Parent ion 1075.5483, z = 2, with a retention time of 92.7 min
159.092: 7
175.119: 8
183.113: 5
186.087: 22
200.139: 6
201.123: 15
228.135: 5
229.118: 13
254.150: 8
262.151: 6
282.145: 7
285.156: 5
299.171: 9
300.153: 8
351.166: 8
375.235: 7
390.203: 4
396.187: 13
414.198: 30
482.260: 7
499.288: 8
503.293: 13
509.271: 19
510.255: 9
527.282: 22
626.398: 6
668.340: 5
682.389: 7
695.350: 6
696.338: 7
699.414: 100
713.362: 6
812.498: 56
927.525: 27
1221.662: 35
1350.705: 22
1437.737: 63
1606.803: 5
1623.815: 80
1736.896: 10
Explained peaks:
y1	175.12
y2	262.15
y3	375.24
y5	503.29
y7	699.41
y8	812.50
y9	927.53
y11	1221.66
y12	1350.71
y13	1437.74
y14	1623.82
y15	1736.90
b2	229.12
b3	300.15
b4	414.20
b5	527.28
b6	713.36
y7-NH3	682.39
y14-NH3	1606.80
b3-H2O	282.15
b4-H2O	396.19
b5-H2O	509.27
b5-NH3	510.26
b6-H2O	695.35
b6-NH3	696.34
a2	201.12
a5	499.29
int. AN	186.09
int. NI-CO	200.14
int. NI	228.14
int. PVG	254.15
int. VAN	285.16
int. ANI	299.17
immonium W	159.09
Candidates, best first:
#1 EVANIWSEFFDIPVGALSR, 0.99
Theoretical neutral mass: 2149.0844 Da | Precursor mass error: -1.1 ppm | Intensity explained: 95% | Bonds covered: 14 of 18 | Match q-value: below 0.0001 | Organism: Entamoeba histolytica | Observed mass: 2149.082 Da | Order not fixed by the main ion series: E1-V2, P13-V14, G15-A16

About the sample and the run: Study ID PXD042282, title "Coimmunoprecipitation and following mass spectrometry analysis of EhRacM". The sample was taken from Entamoeba histolytica HM-1:IMSS. The sample: strain: HM-1:IMSS; material: trophozoites; genotype: empty vector (pEhEx-HA mock); treatment: DSP crosslinking; medium: BIS medium; extract: anti-HA co-immunoprecipitation eluate. For digestion, trypsin was used. The experiment used Orbitrap Fusion Lumos as its mass spectrometer.